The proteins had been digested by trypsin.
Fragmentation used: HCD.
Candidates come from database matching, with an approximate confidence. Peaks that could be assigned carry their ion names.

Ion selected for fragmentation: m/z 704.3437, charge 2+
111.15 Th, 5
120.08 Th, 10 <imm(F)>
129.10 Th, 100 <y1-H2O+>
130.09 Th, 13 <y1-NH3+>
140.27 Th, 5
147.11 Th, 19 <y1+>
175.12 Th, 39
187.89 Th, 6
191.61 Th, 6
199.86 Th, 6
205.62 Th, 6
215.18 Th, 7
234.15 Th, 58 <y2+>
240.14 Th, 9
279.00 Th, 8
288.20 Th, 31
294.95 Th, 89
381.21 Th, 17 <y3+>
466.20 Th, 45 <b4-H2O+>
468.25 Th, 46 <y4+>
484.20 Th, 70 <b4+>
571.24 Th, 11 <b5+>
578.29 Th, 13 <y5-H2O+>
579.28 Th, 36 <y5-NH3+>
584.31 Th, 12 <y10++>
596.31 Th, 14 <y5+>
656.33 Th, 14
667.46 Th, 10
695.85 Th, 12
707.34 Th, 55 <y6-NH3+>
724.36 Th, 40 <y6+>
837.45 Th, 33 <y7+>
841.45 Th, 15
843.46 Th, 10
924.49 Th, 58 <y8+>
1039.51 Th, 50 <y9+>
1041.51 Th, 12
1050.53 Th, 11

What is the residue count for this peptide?
It contains 12 residues.

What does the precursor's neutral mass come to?
Multiplying (m/z − 1.00728) by 2 gives a neutral mass of 1406.673 Da.

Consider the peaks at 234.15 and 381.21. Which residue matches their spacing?
Taking the difference yields 147.06, in agreement with phenylalanine (F), residue mass 147.07.

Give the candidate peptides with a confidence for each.
[Gln->pyro-Glu]-QEKDSIQQSFSK
Posterior probability: 99%
Runners-up: -

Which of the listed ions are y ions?
y1, y2, y3, y4, y5, y6, y7, y8, y9 and y10.

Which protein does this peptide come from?
Serologically defined colon cancer antigen 8 (SDCCAG8, Q86SQ7), residues 540 to 551.

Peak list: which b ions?
b4 and b5.